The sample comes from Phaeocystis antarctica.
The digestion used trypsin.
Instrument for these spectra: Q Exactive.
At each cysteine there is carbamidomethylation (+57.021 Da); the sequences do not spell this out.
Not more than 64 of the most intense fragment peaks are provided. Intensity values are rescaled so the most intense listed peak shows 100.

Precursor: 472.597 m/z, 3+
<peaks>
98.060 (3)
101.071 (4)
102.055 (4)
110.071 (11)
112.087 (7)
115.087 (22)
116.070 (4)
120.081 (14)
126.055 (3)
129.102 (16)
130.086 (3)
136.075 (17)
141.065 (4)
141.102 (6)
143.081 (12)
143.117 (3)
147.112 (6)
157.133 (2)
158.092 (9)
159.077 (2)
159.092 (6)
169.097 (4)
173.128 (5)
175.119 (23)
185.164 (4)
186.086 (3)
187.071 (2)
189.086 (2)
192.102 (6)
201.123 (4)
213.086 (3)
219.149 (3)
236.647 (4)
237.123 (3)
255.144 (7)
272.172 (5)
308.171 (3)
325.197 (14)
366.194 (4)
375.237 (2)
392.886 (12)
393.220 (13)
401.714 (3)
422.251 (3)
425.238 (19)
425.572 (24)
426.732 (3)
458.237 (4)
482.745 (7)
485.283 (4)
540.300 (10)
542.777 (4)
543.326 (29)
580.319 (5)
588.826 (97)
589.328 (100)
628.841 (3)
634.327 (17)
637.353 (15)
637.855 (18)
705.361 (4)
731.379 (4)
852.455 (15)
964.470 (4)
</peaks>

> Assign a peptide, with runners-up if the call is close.
AAPPARPPDAPLSR, probability 0.99

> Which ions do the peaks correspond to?
175.12 is y1; 375.24 is y3; 236.65 is y4++; 543.33 is y5; 852.46 is y8; 426.73 is y8++; 540.30 is y10++; 588.83 is y11++; 392.89 is y11+++; 637.35 is y12++; 425.24 is y12+++; 143.08 is b2; 158.09 is y1-NH3; 580.32 is y11-NH3++; 628.84 is y12-NH3++; 115.09 is a2; 325.20 is internal PAR; 422.25 is internal PPAR; 634.33 is internal PARPPD; 112.09 is immonium R-NH3; 393.22 is y11+++ M+1; 425.57 is y12+++ M+1; 589.33 is y11++ M+1; 637.86 is y12++ M+1